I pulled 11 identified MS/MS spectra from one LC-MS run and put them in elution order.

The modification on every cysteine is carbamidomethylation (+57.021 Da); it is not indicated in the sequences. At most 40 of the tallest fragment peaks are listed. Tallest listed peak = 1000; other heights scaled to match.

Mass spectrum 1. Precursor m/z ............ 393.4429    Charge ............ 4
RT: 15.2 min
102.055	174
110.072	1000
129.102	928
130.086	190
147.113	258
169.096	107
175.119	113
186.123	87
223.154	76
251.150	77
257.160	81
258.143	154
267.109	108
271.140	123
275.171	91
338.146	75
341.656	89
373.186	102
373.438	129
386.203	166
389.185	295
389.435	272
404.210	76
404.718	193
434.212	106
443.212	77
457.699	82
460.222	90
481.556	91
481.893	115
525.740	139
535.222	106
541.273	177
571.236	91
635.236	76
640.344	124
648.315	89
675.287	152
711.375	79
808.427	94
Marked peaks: E immonium = 102.055; H immonium = 110.072; y1-H2O = 129.102; y1-NH3 = 130.086; y1 = 147.113; int(PA) = 169.096; y2-H2O = 257.160; y2-NH3 = 258.143; int(HE) = 267.109; y4(2+) = 271.140; y2 = 275.171; y3-H2O = 386.203; precursor-NH3(4+) = 389.185; precursor-NH3(4+)+i = 389.435; y3 = 404.210; y7(2+) = 404.718; y11(3+) = 443.212; b8-NH3(2+) = 457.699; y12(3+) = 481.556; y12(3+)+i = 481.893; y4 = 541.273; y5 = 640.344; y6 = 711.375; y7 = 808.427
Candidate: KDDKEM(ox)PAVHEQK
Conf.: 99%
Elemental formula: C65H107N19O24S
Backbone bonds with an ion: 9 of 12
Measured neutral mass: 1569.742 Da

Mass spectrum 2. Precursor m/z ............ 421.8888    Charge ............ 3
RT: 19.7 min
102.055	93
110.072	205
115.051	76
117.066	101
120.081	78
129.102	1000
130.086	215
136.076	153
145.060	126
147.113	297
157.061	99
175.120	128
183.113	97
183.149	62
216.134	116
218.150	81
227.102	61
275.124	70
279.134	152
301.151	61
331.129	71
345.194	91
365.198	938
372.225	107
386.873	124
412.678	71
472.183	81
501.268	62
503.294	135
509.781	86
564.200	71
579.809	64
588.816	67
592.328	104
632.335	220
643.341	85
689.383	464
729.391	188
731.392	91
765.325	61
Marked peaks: a2 = 117.066; y1-H2O = 129.102; y1-NH3 = 130.086; b2 = 145.060; y1 = 147.113; b6-H2O(2+) = 279.134; y7(2+) = 345.194; y10-NH3(2+) = 501.268; y10(2+) = 509.781; y12-H2O(2+) = 579.809; y12(2+) = 588.816; y6 = 592.328; y7 = 689.383
Candidate: SGTNSKPSSTGLK
Conf.: 99%
Elemental formula: C51H90N16O21
Backbone bonds with an ion: 6 of 12
Measured neutral mass: 1262.645 Da

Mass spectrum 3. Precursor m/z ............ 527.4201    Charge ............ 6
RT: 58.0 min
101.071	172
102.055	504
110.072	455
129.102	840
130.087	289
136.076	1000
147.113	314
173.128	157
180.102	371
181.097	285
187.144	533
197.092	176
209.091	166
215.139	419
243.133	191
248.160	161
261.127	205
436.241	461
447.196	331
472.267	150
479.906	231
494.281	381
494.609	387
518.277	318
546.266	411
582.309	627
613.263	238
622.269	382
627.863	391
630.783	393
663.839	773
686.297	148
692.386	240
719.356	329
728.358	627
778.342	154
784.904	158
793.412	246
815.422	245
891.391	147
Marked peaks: Q immonium = 101.071; a1 = 102.055; H immonium = 110.072; y1-H2O = 129.102; y1-NH3 = 130.087; Y immonium = 136.076; y1 = 147.113; int(TL-CO) = 187.144; b2-H2O = 209.091; int(TL) = 215.139; int(LE) = 243.133; y2 = 248.160; y4 = 436.241; b4-H2O = 447.196; y8(2+) = 472.267; b5-H2O = 546.266; y10(2+) = 582.309; b11-H2O(2+) = 622.269; y11(2+) = 663.839; b12-H2O(2+) = 686.297; y12-H2O(2+) = 719.356; y12(2+) = 728.358; y13(2+) = 784.904; y7 = 815.422; b8-H2O = 891.391
Candidate: EPTHVEESHSQQTTLEYGYKEHISTTK
Conf.: 90%
Elemental formula: C136H207N37O50
Backbone bonds with an ion: 9 of 26
Measured neutral mass: 3158.477 Da

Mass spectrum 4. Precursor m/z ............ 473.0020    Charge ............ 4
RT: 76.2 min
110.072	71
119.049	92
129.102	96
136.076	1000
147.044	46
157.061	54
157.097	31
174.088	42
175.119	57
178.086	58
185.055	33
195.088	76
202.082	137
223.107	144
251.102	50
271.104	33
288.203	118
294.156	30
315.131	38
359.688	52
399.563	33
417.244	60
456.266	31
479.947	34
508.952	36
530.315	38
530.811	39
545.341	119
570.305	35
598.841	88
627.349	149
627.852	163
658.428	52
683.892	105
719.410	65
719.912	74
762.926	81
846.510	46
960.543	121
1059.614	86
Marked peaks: H immonium = 110.072; Y immonium = 136.076; int(SN-CO) = 174.088; y1 = 175.119; int(GH) = 195.088; int(SN) = 202.082; a2 = 223.107; b2 = 251.102; y2 = 288.203; int(GHV) = 294.156; y10(3+) = 399.563; y3 = 417.244; y12(3+) = 456.266; y13(3+) = 479.947; y14(3+) = 508.952; y9(2+) = 530.315; y9(2+)+i = 530.811; y4 = 545.341; y10(2+) = 598.841; y11(2+) = 627.349; y11(2+)+i = 627.852; y5 = 658.428; y12(2+) = 683.892; y13(2+) = 719.410; y13(2+)+i = 719.912; y14(2+) = 762.926; y7 = 846.510; y8 = 960.543; y9 = 1059.614
Candidate: YSNSALGHVNSTIKELR
Conf.: 99%
Elemental formula: C81H133N25O27
Backbone bonds with an ion: 14 of 16
Measured neutral mass: 1887.979 Da

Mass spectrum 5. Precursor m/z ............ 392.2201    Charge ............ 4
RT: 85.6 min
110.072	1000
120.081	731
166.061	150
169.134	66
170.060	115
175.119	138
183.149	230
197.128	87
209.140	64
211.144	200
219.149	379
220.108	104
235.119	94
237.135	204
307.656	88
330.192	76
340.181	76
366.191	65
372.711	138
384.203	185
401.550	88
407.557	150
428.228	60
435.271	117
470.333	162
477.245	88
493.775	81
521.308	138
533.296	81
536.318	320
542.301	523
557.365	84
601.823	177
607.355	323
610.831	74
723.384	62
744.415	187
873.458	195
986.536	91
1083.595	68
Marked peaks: H immonium = 110.072; F immonium = 120.081; y1 = 175.119; int(PL-CO) = 183.149; int(VH-CO) = 209.140; int(PL) = 211.144; a2 = 219.149; int(HP) = 235.119; int(VH) = 237.135; y6(2+) = 372.711; int(FVH) = 384.203; y10(3+) = 407.557; y7-H2O(2+) = 428.228; y3 = 435.271; int(HPLE) = 477.245; y8(2+) = 493.775; y9-H2O(2+) = 533.296; y4 = 536.318; y9(2+) = 542.301; y10-H2O(2+) = 601.823; y5 = 607.355; y10(2+) = 610.831; y6 = 744.415; y7 = 873.458; y8 = 986.536; y9 = 1083.595
Candidate: VFVHPLEHATFLR
Conf.: 99%
Elemental formula: C75H112N20O17
Backbone bonds with an ion: 9 of 12
Measured neutral mass: 1564.851 Da

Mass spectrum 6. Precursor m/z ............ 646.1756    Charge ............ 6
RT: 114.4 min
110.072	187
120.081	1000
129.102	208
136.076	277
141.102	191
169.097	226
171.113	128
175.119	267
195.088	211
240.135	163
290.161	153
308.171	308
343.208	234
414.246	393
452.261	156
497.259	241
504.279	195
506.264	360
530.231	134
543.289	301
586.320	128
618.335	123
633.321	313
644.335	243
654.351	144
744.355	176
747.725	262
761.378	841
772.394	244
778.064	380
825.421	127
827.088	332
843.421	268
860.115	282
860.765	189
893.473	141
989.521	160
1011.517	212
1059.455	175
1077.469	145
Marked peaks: H immonium = 110.072; F immonium = 120.081; int(PA-CO) = 141.102; int(PA) = 169.097; int(GL) = 171.113; y1 = 175.119; b2 = 195.088; int(PAA) = 240.135; b3-H2O = 290.161; b3 = 308.171; y3 = 343.208; y4 = 414.246; y11-H2O(2+) = 497.259; y11(2+) = 506.264; y5 = 543.289; b7 = 618.335; y6 = 644.335; y8 = 772.394; b22(3+) = 778.064; y9-H2O = 825.421; b23(3+) = 827.088; b24(3+) = 860.115; b19(2+) = 989.521; y11 = 1011.517
Candidate: HGLPGVGVTTSLRPPHHFSPPCFVVALPAAGATEAPAR
Conf.: 90%
Elemental formula: C175H271N51O47S
Backbone bonds with an ion: 14 of 37
Measured neutral mass: 3871.010 Da

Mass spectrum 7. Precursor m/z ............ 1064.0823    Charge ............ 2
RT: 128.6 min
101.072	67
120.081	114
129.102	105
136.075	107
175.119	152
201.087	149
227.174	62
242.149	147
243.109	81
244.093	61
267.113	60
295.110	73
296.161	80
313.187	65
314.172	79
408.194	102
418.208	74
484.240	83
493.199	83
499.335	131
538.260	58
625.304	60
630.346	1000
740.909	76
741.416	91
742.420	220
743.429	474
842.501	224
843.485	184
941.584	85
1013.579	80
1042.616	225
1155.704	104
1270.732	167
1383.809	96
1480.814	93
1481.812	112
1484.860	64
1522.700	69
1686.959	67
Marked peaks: Q immonium = 101.072; y1-H2O = 129.102; b2 = 201.087; int(LQ) = 242.149; int(QN) = 243.109; b3-H2O = 296.161; int(ALQ) = 313.187; b3 = 314.172; int(PSGLE) = 484.240; b5-H2O = 538.260; b6-H2O = 625.304; y6 = 630.346; y7 = 743.429; y8 = 842.501; y16(2+) = 843.485; y10 = 1042.616; y11 = 1155.704; y12 = 1270.732; y13 = 1383.809; b14-NH3 = 1480.814; b14-NH3+i = 1481.812; y14 = 1484.860
Candidate: EALQNSTLDITVVLPSGLEK
Conf.: 99%
Elemental formula: C93H159N23O33
Backbone bonds with an ion: 11 of 19
Measured neutral mass: 2126.150 Da

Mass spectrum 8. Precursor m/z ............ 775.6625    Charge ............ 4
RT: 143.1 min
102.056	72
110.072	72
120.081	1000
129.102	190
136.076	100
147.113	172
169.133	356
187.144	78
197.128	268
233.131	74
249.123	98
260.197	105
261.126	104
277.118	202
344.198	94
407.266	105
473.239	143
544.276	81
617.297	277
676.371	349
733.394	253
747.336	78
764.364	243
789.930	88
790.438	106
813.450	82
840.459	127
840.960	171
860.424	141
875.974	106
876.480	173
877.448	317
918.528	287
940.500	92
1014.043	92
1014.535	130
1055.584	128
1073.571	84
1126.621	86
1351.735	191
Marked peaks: E immonium = 102.056; H immonium = 110.072; F immonium = 120.081; y1-H2O = 129.102; y1 = 147.113; b2-CH4SO = 197.128; a2 = 233.131; int(FE-CO) = 249.123; y2 = 260.197; b2 = 261.126; int(FE) = 277.118; int(PVF) = 344.198; y3 = 407.266; int(PVFE) = 473.239; int(PVFEA) = 544.276; b5 = 617.297; y12(2+) = 676.371; y13(2+) = 733.394; b6-NH3 = 747.336; b6 = 764.364; y14(2+) = 789.930; y14(2+)+i = 790.438; b7-CH4SO = 813.450; y15(2+) = 840.459; y15(2+)+i = 840.960; b7-NH3 = 860.424; y16(2+) = 875.974; y16(2+)+i = 876.480; b7 = 877.448; y8 = 918.528; y17(2+) = 940.500; y18(2+) = 1014.043; y9 = 1055.584; b9 = 1073.571; y10 = 1126.621; y12 = 1351.735
Candidate: M(ox)LENIFLPVFEATINPQAHPDLSVFLK
Conf.: 99%
Elemental formula: C145H223N33O40S
Backbone bonds with an ion: 17 of 26
Measured neutral mass: 3098.621 Da

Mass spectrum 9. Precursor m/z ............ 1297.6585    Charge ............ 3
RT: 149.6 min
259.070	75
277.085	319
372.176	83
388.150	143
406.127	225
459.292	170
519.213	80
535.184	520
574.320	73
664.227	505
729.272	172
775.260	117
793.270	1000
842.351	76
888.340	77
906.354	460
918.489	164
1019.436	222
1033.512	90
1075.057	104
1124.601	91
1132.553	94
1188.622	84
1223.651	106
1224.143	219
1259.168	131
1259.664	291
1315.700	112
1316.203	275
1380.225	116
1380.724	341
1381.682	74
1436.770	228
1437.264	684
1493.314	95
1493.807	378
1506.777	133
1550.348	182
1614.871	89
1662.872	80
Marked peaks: int(EM(ox)) = 277.085; int(EEL) = 372.176; b3 = 388.150; int(EM(ox)E) = 406.127; y5 = 459.292; int(M(ox)EEL) = 519.213; b4 = 535.184; y6 = 574.320; b5 = 664.227; b6-CH4SO = 729.272; b6-H2O = 775.260; b6 = 793.270; b7-CH4SO = 842.351; b7-H2O = 888.340; b7 = 906.354; y9 = 918.489; b8 = 1019.436; y10 = 1033.512; y24(2+) = 1223.651; y24(2+)+i = 1224.143; y25(2+) = 1259.168; y25(2+)+i = 1259.664; y26(2+) = 1315.700; y26(2+)+i = 1316.203; y27(2+) = 1380.225; y27(2+)+i = 1380.724; b12-CH4SO = 1381.682; y28(2+) = 1436.770; y28(2+)+i = 1437.264; y29(2+) = 1493.314; y15 = 1506.777; y17 = 1662.872
Candidate: (pyro)-QFEM(ox)EELILELAAQVLEDKGVGFGLVDSEKDAAVAK
Conf.: 90%
Elemental formula: C173H276N40O59S
Backbone bonds with an ion: 16 of 35
Measured neutral mass: 3889.954 Da

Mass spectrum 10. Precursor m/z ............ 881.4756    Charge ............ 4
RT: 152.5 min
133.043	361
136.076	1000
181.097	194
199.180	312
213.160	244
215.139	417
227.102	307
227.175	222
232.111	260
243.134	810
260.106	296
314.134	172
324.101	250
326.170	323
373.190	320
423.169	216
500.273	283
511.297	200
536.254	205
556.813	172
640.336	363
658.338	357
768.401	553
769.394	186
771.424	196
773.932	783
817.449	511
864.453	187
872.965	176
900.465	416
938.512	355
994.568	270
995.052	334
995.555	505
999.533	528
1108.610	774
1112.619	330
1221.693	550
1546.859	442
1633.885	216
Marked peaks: C(cam) immonium = 133.043; Y immonium = 136.076; int(IL-CO) = 199.180; int(VL) = 213.160; a2 = 215.139; int(PE) = 227.102; int(IL) = 227.175; int(CV-CO) = 232.111; b2 = 243.134; int(CV) = 260.106; int(ESP) = 314.134; int(YC) = 324.101; int(PEV) = 326.170; int(CVL) = 373.190; int(YCV) = 423.169; y4 = 511.297; int(VLYC) = 536.254; y5 = 640.336; b7 = 658.338; y6 = 768.401; b8 = 771.424; y13(2+) = 773.932; y14(2+) = 817.449; y7-NH3 = 864.453; y15-H2O(2+) = 872.965; b9 = 900.465; y16(2+) = 938.512; y8 = 994.568; y17(2+) = 995.052; y17(2+)+i = 995.555; b10 = 999.533; y9 = 1108.610; b11 = 1112.619; y10 = 1221.693; y13 = 1546.859; y14 = 1633.885
Candidate: LEASSGILEVLYCVLIESPEVLNIIQENHIK
Conf.: 99%
Elemental formula: C158H260N38O50S
Backbone bonds with an ion: 16 of 30
Measured neutral mass: 3521.873 Da

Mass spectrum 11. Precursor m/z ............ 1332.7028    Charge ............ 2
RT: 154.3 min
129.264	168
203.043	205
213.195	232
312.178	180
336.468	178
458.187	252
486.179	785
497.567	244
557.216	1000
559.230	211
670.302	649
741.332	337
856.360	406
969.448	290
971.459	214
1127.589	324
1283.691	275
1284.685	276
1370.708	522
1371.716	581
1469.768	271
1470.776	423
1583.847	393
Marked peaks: y2 = 312.178; a4 = 458.187; b4 = 486.179; b5 = 557.216; b6 = 670.302; b7 = 741.332; b8 = 856.360; b9 = 969.448; y10 = 1127.589; y12 = 1283.691; y12+i = 1284.685; y13 = 1370.708; y13+i = 1371.716; y14 = 1469.768; y14+i = 1470.776
Candidate: (pyro)-QMGWALADLLLVSGVATATTLAWHR
Conf.: 90%
Elemental formula: C122H190N32O33S
Backbone bonds with an ion: 11 of 24
Measured neutral mass: 2663.391 Da

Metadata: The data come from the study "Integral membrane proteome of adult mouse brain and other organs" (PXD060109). Species sampled: Mus musculus. Sample conditions: genotype: wild type; material: skeletal muscle; extract: integral membrane fraction (carbonate-extracted); time: adult. Protease: trypsin.